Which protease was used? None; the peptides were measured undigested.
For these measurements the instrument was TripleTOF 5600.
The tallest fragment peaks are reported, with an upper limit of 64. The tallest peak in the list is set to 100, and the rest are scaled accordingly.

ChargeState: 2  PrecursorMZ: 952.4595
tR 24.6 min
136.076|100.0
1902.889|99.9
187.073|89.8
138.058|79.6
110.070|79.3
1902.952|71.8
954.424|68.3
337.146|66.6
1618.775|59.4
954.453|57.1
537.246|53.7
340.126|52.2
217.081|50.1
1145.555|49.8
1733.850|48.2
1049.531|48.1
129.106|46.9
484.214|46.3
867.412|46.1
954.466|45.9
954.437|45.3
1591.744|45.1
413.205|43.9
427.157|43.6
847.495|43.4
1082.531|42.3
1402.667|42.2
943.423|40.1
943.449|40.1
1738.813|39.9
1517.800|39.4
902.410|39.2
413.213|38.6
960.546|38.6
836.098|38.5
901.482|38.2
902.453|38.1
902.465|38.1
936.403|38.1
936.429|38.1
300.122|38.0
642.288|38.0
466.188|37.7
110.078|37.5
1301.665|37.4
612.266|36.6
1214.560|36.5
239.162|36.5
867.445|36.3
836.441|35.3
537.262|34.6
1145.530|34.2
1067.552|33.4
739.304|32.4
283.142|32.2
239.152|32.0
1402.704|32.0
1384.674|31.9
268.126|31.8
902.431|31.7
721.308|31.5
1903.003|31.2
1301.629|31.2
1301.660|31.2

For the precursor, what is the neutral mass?
(m/z − 1.00728) × 2 = 1902.904 Da.

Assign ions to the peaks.
ion	m/z
y4	537.246
y6	739.304
y7	867.412
y8	954.437
y9	1067.552
y10	1214.560
y11	1301.629
y12	1402.667
y14	1618.775
b2	187.073
b15	1591.744
b16	1738.813
y6-H2O	721.308
y8-H2O	936.429
y9-H2O	1049.531
y11-H2O²⁺	642.288
y12-H2O	1384.674
b3-H2O	268.126
b5-H2O	484.214
parent-H2O²⁺	943.423
int SDH	340.126
int SDHS	427.157
immonium H	110.070

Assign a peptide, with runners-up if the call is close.
  EGVSETSFLSKSDHSFF: 99%

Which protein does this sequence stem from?
HLA class II histocompatibility antigen, DQ alpha 1 chain (HLA-DQA1, P01909), residues 155 to 171 (shared; other genes: 1).

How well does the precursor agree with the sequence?
Calculation gives m/z 952.4391, hence an error of +21.5 ppm.

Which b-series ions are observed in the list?
b2, b15 and b16.